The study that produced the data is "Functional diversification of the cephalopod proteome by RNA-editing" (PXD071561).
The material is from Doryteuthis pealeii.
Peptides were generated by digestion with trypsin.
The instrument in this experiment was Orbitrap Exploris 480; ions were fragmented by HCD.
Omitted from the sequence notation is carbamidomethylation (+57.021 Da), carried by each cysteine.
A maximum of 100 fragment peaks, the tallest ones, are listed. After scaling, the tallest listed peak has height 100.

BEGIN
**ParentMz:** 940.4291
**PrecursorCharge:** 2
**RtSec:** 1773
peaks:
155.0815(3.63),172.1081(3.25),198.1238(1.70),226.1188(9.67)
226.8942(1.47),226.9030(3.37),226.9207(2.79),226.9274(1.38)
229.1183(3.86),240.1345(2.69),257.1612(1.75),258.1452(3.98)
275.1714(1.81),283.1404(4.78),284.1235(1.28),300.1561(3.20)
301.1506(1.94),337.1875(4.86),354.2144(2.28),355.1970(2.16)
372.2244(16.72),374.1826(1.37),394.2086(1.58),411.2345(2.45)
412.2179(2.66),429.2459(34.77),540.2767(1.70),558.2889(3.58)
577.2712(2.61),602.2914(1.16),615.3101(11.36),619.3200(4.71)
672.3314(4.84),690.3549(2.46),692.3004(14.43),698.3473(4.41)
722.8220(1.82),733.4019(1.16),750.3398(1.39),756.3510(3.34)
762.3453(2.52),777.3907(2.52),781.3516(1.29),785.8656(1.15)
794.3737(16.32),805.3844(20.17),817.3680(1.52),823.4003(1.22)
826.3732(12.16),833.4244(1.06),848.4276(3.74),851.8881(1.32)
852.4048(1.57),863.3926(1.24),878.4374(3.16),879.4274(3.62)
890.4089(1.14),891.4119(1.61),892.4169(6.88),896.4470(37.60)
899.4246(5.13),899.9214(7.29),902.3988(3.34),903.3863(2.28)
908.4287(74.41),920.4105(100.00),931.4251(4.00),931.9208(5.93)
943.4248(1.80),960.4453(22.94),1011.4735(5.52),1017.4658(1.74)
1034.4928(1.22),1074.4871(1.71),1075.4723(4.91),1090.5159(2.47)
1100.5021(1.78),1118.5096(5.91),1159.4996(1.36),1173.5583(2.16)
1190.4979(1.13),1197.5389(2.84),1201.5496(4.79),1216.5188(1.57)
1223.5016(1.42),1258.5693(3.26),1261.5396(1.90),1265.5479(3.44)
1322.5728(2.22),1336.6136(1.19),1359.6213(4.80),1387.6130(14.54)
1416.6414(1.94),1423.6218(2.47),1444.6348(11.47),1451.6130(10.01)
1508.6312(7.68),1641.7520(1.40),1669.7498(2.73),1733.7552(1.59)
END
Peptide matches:
  LDAYRADDPTM[Oxidation]GEGPQK: secure, 99%
PTMs: oxidation on M11
Molecular formula: C78H122N22O30S
Share of listed intensity explained: 83%
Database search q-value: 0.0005
Observed mass: 1878.844 Da
Ions assigned: 920.4105 b8, 908.4287 prec-CH4SO++, 896.4470 y9-CH4SO, 429.2459 y4, 960.4453 y9, 805.3844 b7, 372.2244 y3, 794.3737 y15-CH4SO++, 1387.6130 b13-CH4SO, 826.3732 y15++, 1444.6348 b14-CH4SO, 615.3101 y6, 1451.6130 b13, 226.1188 int PQ, 1508.6312 b14, 892.4169 a8, 931.9208 prec-NH3++, 1118.5096 b10, 1011.4735 y10-CH4SO, 1075.4723 y10, 1201.5496 b11-CH4SO, 283.1404 int GPQ, 619.3200 b5, 698.3473 y7-CH4SO, 931.4251 prec-H2O++, 258.1452 y2-NH3, 229.1183 b2, 155.0815 int GP, 558.2889 y5, 1265.5479 b11, 902.3988 b8-H2O, 1258.5693 b12-CH4SO, 300.1561 b3, 1197.5389 y12-CH4SO, 1669.7498 b16-CH4SO, 412.2179 y4-NH3, 777.3907 a7, 762.3453 y7, 1090.5159 a10, 1423.6218 a13, 690.3549 b6, 411.2345 y4-H2O, 354.2144 y3-H2O, 903.3863 b8-NH3, 1322.5728 b12, 355.1970 y3-NH3, 1261.5396 y12, 275.1714 y2, 943.4248 y9-NH3, 1100.5021 b10-H2O, 257.1612 y2-H2O, 1017.4658 b9, 198.1238 int PQ-CO, 540.2767 y5-H2O, 1733.7552 b16, 817.3680 y15-H2O++, 284.1235 int EGP, 863.3926 y8, 602.2914 b5-NH3, 1190.4979 y11